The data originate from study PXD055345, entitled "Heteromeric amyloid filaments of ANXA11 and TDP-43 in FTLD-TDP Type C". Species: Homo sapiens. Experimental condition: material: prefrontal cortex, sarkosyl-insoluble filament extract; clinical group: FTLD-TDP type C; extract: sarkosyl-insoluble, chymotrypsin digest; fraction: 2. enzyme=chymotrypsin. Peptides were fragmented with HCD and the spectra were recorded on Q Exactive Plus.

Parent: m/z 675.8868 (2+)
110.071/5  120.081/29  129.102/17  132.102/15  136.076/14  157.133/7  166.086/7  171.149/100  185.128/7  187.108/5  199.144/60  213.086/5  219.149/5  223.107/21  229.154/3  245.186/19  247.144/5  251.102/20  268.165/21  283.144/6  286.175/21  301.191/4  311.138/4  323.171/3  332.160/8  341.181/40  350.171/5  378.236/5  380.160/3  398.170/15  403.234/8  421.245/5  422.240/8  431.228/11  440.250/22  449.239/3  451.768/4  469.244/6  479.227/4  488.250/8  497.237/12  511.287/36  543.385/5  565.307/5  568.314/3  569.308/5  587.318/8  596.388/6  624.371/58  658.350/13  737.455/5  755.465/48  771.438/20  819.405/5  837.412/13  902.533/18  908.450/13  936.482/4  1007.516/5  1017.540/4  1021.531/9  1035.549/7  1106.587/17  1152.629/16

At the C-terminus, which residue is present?
The residue is leucine or isoleucine (L/I).

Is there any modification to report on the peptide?
The answer is no.

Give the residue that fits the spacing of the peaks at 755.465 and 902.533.
Subtraction gives 147.068, which matches the residue mass of phenylalanine (F) (147.068).

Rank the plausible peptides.
  VVSYFPDKVALL (99%)

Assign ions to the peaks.
120.08 is F immonium, 132.10 is y1, 136.08 is Y immonium, 157.13 is AL-CO internal, 171.15 is a2, 185.13 is AL internal, 187.11 is VS internal, 199.14 is b2, 213.09 is PD internal, 223.11 is SY-CO internal, 245.19 is y2, 251.10 is SY internal, 268.17 is b3-H2O, 283.14 is YF-CO internal, 286.18 is b3, 311.14 is YF internal, 332.16 is VSY-H2O internal, 341.18 is PDK internal, 350.17 is VSY internal, 378.24 is y7 2+, 380.16 is SYF-H2O internal, 398.17 is SYF internal, 421.25 is a4, 431.23 is b4-H2O, 440.25 is PDKV internal, 449.24 is b4, 451.77 is y8 2+, 488.25 is FPDK internal, 497.24 is VSYF internal, 511.29 is PDKVA internal, 543.39 is y5, 624.37 is PDKVAL internal, 737.46 is y7-H2O, 755.47 is y7, 902.53 is y8, 936.48 is b8, 1017.54 is b9-H2O, 1035.55 is b9, 1106.59 is b10, 1152.63 is y10